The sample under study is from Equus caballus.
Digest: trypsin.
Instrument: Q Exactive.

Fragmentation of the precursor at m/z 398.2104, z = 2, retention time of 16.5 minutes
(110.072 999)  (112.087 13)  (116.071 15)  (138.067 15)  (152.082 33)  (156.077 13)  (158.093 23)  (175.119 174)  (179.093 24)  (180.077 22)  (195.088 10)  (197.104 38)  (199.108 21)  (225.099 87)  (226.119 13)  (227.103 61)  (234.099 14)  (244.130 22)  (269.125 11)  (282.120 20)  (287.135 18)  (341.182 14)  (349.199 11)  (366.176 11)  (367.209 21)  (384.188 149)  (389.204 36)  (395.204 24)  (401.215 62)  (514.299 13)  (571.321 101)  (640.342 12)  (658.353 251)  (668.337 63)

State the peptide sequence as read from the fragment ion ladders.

The precursor ion (m/z 398.2104, charge 2+) has a neutral mass of 794.406 Da.

y fragments, read from the C-terminus, starting with one water and one proton (19.018):
y1 175.119: +156.101 = R
y3 401.215: +226.096 = a mass that would fit E + P
y4 514.299: +113.084 = L/I
y5 571.321: +57.022 = G
y6 658.353: +87.032 = S
Last y ion to MH+: 137.06 = H

Start at 1.007 (a proton) and follow the b series from the N-terminus:
b2 225.099: +224.092 = a mass that would fit H + S
b3 282.120: +57.021 = G
b4 395.204: +113.084 = L/I
MH+ less water exceeds the last b ion by 382.20, corresponding to an open gap

Partial sequence: HSGL[gap 226.096]R. Mass does not tell L from I, so L stands for either.

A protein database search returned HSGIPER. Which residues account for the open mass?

- PE: calculated 226.095, observed 226.096
Calculated mass 794.404 Da; observed 794.406 Da.

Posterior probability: 99%
Ion assignments:
175.119 y1
401.215 y3
514.299 y4
571.321 y5
658.353 y6
225.099 b2
282.120 b3
395.204 b4
158.093 y1-NH3
287.135 y2-NH3
384.188 y3-NH3
640.342 y6-H2O
197.104 a2
367.209 a4
389.204 precursor-H2O 2+
199.108 internal-PE-CO
227.103 internal-PE
110.072 immonium H
112.087 immonium R-NH3